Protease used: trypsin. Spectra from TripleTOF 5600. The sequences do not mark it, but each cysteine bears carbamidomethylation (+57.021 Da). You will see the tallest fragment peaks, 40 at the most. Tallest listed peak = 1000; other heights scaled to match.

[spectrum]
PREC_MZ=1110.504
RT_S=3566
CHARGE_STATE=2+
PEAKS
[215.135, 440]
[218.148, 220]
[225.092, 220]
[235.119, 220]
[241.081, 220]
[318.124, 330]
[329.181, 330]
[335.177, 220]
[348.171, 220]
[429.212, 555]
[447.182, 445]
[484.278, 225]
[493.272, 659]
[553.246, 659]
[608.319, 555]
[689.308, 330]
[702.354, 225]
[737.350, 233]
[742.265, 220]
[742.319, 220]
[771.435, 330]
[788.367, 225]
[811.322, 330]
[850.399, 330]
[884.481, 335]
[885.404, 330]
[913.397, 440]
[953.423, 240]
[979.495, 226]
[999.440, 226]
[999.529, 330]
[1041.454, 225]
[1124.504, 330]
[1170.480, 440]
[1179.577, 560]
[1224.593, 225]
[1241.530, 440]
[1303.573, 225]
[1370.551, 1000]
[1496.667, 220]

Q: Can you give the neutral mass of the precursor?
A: Computed: 2218.993 Da. Method: (m/z − 1.00728) × 2.

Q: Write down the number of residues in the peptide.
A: 18 amino acid residues.

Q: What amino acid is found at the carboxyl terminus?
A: Lysine (K).

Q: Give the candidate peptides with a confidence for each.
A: IEWMESHQEAELEDFQAK, near certain

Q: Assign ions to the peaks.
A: a_2 215.135, y_2 218.148, int(WM) 318.124, y_3-NH3 329.181, b_3 429.212, y_4 493.272, b_5 689.308, y_6 737.350, b_12²⁺ 742.319, b_7 913.397, b_8 1041.454, b_9 1170.480, b_10 1241.530, b_11 1370.551

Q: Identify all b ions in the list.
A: b3, b5, b7, b8, b9, b10, b11 and b12.

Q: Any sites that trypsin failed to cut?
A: No missed sites.

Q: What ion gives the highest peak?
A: For m/z 1370.551, the assignment is b_11: the first 11 residues (IEWMESHQEAE), charge 1+.